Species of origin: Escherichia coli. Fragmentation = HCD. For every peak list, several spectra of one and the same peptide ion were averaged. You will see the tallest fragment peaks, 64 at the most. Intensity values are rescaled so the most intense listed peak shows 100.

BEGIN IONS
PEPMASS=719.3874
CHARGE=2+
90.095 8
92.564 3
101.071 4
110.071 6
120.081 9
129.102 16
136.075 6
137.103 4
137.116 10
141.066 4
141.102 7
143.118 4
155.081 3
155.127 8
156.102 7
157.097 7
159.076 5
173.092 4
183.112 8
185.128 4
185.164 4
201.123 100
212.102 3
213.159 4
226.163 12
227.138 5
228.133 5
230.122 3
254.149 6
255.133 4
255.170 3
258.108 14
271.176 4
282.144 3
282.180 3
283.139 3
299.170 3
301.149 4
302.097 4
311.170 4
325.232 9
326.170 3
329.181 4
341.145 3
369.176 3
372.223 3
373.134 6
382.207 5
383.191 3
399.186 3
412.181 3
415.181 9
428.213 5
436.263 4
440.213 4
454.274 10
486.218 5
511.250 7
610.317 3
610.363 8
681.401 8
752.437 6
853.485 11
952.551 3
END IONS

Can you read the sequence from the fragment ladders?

From precursor m/z 719.3874 and charge 2+, the neutral mass comes to 1436.760 Da.

Series: y; read from: C-terminus; start: water plus a proton (19.018):
y1 155.127: +136.109 = K(+8.01)
y2 226.163: +71.036 = A
y3 325.232: +99.069 = V
y4 454.274: +129.042 = E
y ion 610.363: +156.089 = a gap consistent with R, or G + V
y ion 681.401: +71.038 = A
y ion 752.437: +71.036 = A
y ion 853.485: +101.048 = T
y ion 952.551: +99.066 = V
Final y -> MH+: 485.22 = a stretch of undetermined residues

b ladder, read from the N-terminal end, beginning with a proton (1.007):
b ion 415.181: +414.174 = a stretch of undetermined residues
b ion 486.218: +71.037 = A

Together the steps give [414.174 Da]AVTAA[156.089 Da]EVAK[+8.0142], with each open stretch written as its mass.

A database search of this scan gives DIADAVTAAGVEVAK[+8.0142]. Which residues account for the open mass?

- DIAD: calculated 414.175, observed 414.174
- GV: calculated 156.090, observed 156.089
Peptide mass: 1436.760 Da (calculated).

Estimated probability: 0.99
What each peak is:
155.127  y1 +K[+8.0142]
226.163  y2 +A
325.232  y3 +V
454.274  y4 +E
610.363  y6 +GV
681.401  y7 +A
752.437  y8 +A
853.485  y9 +T
952.551  y10 +V
415.181  b4
486.218  b5 +A
137.116  y1-H2O
436.263  y4-H2O
282.144  b3-H2O
201.123  a2
129.102  int(GV-CO)
155.081  int(TA-H2O)
157.097  int(GV)
173.092  int(TA)
185.128  int(IA)
228.133  int(AGV)
258.108  int(ADA)
299.170  int(AAGV)
301.149  int(TAAG)